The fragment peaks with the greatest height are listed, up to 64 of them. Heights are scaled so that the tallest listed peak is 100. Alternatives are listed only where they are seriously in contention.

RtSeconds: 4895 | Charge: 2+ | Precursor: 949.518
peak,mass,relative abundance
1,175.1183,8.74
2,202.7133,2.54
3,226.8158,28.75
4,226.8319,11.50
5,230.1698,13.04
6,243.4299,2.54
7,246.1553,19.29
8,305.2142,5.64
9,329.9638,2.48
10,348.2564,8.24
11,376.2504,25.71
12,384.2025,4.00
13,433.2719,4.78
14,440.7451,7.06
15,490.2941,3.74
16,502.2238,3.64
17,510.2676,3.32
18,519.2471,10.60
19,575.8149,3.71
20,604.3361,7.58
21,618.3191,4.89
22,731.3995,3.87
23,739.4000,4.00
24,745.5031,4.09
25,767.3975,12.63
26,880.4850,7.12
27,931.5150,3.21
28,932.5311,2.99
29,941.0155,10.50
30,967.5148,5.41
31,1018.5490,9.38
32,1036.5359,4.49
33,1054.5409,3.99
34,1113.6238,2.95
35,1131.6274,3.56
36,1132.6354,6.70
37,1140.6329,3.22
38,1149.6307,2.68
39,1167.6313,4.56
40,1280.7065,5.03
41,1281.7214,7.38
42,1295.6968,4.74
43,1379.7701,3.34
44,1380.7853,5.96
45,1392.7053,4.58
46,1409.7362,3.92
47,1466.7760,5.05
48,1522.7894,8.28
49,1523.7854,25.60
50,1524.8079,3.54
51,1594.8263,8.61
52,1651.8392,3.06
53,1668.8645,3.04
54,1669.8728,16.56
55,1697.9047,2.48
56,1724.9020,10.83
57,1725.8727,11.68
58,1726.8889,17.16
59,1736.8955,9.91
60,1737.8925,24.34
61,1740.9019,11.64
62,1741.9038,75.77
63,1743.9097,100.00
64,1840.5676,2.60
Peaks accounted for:
175.12 → y1
246.16 → y2
519.25 → y5
618.32 → y6
731.40 → y7
931.52 → y9
1018.55 → y10
1131.63 → y11
1522.79 → y15
376.25 → b1
433.27 → b2
490.29 → b3
604.34 → b4
767.40 → b5
880.49 → b6
967.51 → b7
1054.54 → b8
1167.63 → b9
1280.71 → b10
1379.77 → b11
502.22 → y5-NH3
1113.62 → y11-H2O
1036.54 → b8-H2O
1149.63 → b9-H2O
348.26 → a1
739.40 → a5
941.02 → precursor-NH3^2
305.21 → whole tag
Proposed peptide: (tmtpro)-AGGNYLSSLLVGSEAR
Confidence: firm
PTMs: a TMTpro tag on the N-terminus
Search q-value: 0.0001
Precursor neutral mass: 1897.021 Da
Residues whose order the peaks leave open: G12-E14

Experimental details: For digestion, trypsin was used. The mass spectrometer used for acquisition was Orbitrap Fusion Lumos.